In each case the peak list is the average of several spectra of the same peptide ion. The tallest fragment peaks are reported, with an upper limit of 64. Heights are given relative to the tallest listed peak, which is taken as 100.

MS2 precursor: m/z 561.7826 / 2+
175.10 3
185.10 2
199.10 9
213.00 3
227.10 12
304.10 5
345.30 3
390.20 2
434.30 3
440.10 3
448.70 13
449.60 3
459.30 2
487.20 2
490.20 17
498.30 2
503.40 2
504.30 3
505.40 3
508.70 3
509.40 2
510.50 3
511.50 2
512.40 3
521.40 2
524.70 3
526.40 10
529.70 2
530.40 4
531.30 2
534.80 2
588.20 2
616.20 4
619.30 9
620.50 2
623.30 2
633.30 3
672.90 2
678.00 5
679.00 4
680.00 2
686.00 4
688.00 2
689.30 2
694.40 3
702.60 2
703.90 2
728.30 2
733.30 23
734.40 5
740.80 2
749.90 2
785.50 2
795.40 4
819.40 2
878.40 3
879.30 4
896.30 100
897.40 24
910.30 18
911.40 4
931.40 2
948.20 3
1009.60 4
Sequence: LLYNEWER - 99%
Modified residues: none
Share of listed intensity explained: 63%
Backbone bonds with an ion: 6 of 7
Source protein: Nucleoporin nup120 (nup120, O43044)
Location: 497-504
Species: Schizosaccharomyces pombe
Stretches of unproven order: none
Peak annotations: 175.10: y1 +R | 304.10: y2 +E | 490.20: y3 +W | 619.30: y4 +E | 733.30: y5 +N | 896.30: y6 +Y | 448.70: y6²⁺ | 227.10: b2 +LL | 390.20: b3 +Y | 504.30: b4 +N | 633.30: b5 +E | 819.40: b6 +W | 878.40: y6-H2O | 879.30: y6-NH3 | 616.20: b5-NH3 | 931.40: b7-NH3 | 199.10: a2 | 734.40: y5 M+1 | 897.40: y6 M+1

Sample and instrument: This sample is of Schizosaccharomyces pombe origin. The method of fragmentation was CID. Fragment tolerance: 0.5 m/z.